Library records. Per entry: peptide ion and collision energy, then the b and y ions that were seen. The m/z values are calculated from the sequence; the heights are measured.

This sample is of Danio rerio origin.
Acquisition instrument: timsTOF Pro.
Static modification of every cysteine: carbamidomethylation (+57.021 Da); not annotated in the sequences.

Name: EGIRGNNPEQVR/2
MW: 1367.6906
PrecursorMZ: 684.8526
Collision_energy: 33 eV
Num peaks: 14
274.187 29 y2
402.246 100 y3
456.257 30 b4
531.289 10 y4
627.321 6 b6
628.341 27 y5
741.364 49 b7
742.384 6 y6
838.417 12 b8
856.427 31 y7
913.449 85 y8
967.459 13 b9
1095.518 6 b10
1194.586 16 b11

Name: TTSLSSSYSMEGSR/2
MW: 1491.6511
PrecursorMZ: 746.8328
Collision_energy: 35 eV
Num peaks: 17
290.135 92 b3
319.172 67 y3
403.219 17 b4
448.215 100 y4
490.251 86 b5
577.283 14 b6
579.255 29 y5
664.315 67 b7
666.288 81 y6
829.351 52 y7
914.410 14 b9
916.383 68 y8
1003.415 92 y9
1090.447 65 y10
1203.531 33 y11
1290.563 54 y12
1318.547 16 b13

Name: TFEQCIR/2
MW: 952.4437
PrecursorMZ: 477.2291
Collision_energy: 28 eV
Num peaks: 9
249.123 22 b2
288.203 17 y2
378.166 19 b3
448.234 51 y3
506.225 8 b4
576.292 96 y4
666.255 2 b5
705.335 100 y5
852.403 15 y6

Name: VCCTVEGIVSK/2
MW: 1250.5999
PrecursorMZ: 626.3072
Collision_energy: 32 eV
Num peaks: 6
260.106 100 b2
333.213 74 y3
503.319 60 y5
632.361 56 y6
731.430 42 y7
992.508 42 y9

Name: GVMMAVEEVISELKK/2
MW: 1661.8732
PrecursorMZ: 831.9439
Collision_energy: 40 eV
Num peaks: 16
275.208 62 y2
288.138 86 b3
388.292 24 y3
419.178 76 b4
490.215 100 b5
517.334 92 y4
589.284 30 b6
604.366 62 y5
717.451 14 y6
718.326 21 b7
816.519 28 y7
847.369 26 b8
945.562 49 y8
1074.604 60 y9
1173.672 22 y10
1244.710 52 y11

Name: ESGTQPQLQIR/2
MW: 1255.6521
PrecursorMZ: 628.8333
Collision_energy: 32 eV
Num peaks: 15
217.082 41 b2
274.103 8 b3
288.203 26 y2
375.151 52 b4
416.262 90 y3
503.210 20 b5
529.346 100 y4
600.262 8 b6
657.404 57 y5
728.321 7 b7
754.457 90 y6
841.405 45 b8
882.516 23 y7
983.563 15 y8
1040.585 26 y9

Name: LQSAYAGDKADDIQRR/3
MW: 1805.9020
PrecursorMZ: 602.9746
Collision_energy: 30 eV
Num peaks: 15
242.150 39 b2
329.182 52 b3
331.220 26 y2
344.198 63 y5^2+
400.219 23 b4
501.278 100 y8^2+
572.363 42 y4
587.302 25 y10^2+
622.821 12 y11^2+
687.390 22 y5
704.352 92 y12^2+
739.871 57 y13^2+
783.387 51 y14^2+
847.416 87 y15^2+
873.454 53 y7

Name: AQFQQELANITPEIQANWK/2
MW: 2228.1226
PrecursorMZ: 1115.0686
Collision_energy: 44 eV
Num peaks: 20
333.192 11 y2
347.171 18 b3
447.235 64 y3
475.230 43 b4
518.272 23 y4
603.289 54 b5
646.331 50 y5
732.331 34 b6
759.415 18 y6
845.415 45 b7
888.457 4 y7
916.452 50 b8
985.510 100 y8
1030.495 30 b9
1086.558 61 y9
1143.579 20 b10
1199.642 22 y10
1244.627 39 b11
1313.685 21 y11
1384.722 15 y12

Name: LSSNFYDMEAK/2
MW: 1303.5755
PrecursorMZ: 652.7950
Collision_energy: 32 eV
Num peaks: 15
201.123 6 b2
218.150 29 y2
347.193 40 y3
402.198 16 b4
478.233 40 y4
549.267 20 b5
593.260 100 y5
712.330 5 b6
756.323 63 y6
827.357 11 b7
903.392 18 y7
1017.435 22 y8
1087.440 13 b9
1104.467 35 y9
1191.499 21 y10